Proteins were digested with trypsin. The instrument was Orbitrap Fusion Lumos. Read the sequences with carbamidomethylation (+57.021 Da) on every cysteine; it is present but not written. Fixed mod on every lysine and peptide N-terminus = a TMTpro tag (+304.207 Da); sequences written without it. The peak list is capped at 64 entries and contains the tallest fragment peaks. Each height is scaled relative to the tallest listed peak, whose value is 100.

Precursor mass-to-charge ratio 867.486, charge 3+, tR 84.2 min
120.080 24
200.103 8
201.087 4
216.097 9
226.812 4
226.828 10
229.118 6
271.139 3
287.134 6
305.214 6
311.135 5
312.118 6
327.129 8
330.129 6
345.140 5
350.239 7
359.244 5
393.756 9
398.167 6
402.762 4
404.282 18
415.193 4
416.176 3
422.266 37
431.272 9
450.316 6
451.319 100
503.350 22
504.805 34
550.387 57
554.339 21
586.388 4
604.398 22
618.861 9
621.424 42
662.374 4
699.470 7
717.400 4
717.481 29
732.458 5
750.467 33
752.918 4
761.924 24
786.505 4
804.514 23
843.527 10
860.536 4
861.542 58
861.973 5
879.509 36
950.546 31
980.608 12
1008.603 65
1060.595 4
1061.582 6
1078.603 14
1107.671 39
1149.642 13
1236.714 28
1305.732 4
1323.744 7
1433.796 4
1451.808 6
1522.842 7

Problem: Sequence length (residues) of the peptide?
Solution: Peptide length = 19 residues.

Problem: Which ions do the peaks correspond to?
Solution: 451.319 -> y1, 550.387 -> y2, 621.424 -> y3, 750.467 -> y4, 879.509 -> y5, 950.546 -> y6, 1078.603 -> y7, 1149.642 -> y8, 404.282 -> b1, 503.350 -> b2, 604.398 -> b3, 717.481 -> b4, 804.514 -> b5, 861.542 -> b6, 1008.603 -> b7, 1107.671 -> b8, 1236.714 -> b9, 1323.744 -> b10, 1451.808 -> b11, 1522.842 -> b12, 732.458 -> y4-H2O, 1060.595 -> y7-H2O, 1061.582 -> y7-NH3, 586.388 -> b3-H2O, 699.470 -> b4-H2O, 786.505 -> b5-H2O, 843.527 -> b6-H2O, 1305.732 -> b10-H2O, 1433.796 -> b11-H2O, 980.608 -> a7, 200.103 -> QA internal, 201.087 -> AE internal, 216.097 -> SQ internal, 229.118 -> VE internal, 271.139 -> AQA internal, 287.134 -> SQA internal, 312.118 -> AEE-H2O internal, 327.129 -> ESQ-H2O internal, 330.129 -> AEE internal, 345.140 -> ESQ internal, 415.193 -> SQAQ internal, 416.176 -> ESQA internal, 120.080 -> F immonium, 305.214 -> cleaved tag

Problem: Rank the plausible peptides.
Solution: VVTLSGFVESQAQAEEAVK
Probability: 99%

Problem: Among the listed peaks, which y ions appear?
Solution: y1, y2, y3, y4, y5, y6, y7 and y8.

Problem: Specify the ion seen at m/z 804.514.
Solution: The ion b5 gives the peak at m/z 804.514; it corresponds to the first 5 residues (VVTLS), charge 1+.

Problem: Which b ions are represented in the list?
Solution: b1, b2, b3, b4, b5, b6, b7, b8, b9, b10, b11 and b12.

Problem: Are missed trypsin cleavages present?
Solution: No, none.